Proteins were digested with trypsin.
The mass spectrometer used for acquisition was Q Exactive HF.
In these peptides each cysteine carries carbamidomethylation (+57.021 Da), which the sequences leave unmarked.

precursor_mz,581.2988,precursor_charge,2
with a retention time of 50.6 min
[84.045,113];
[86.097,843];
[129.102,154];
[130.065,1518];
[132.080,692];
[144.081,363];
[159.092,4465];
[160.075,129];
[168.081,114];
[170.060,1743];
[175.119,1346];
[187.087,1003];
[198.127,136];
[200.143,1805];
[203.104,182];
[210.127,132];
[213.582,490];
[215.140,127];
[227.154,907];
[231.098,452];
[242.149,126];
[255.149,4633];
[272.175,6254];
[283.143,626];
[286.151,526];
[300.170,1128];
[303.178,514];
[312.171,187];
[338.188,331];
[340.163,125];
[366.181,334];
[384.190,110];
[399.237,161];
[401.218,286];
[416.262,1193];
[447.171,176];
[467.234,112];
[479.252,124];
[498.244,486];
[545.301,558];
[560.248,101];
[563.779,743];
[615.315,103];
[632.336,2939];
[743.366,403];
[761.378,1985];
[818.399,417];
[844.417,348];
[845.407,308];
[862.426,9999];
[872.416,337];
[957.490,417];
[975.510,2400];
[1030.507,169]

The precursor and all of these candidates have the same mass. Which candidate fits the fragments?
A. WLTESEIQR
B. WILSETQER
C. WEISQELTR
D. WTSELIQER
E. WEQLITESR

Choose A, WLTESEIQR. b and y ion matches: 10 for A, 4 for B, 2 for C, 3 for D and 2 for E.

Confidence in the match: 99%
Assignments: y7 at 862.426; a2 at 272.175; immonium W at 159.092; y5 at 632.336; y8 at 975.510; y6 at 761.378; y1 at 175.119; y3 at 416.262; b2 at 300.170; immonium L/I at 86.097; y4 at 545.301; y2-NH3 at 286.151; y2 at 303.178; int TE at 231.098; y8-H2O at 957.490; y6-H2O at 743.366; y7-H2O at 844.417; y7-NH3 at 845.407; b3 at 401.218; int TE-CO at 203.104; int TESE at 447.171; y3-NH3 at 399.237; int LT at 215.140; int IQ at 242.149; y8-H2O²⁺ at 479.252; immonium E-H2O at 84.045; y5-NH3 at 615.315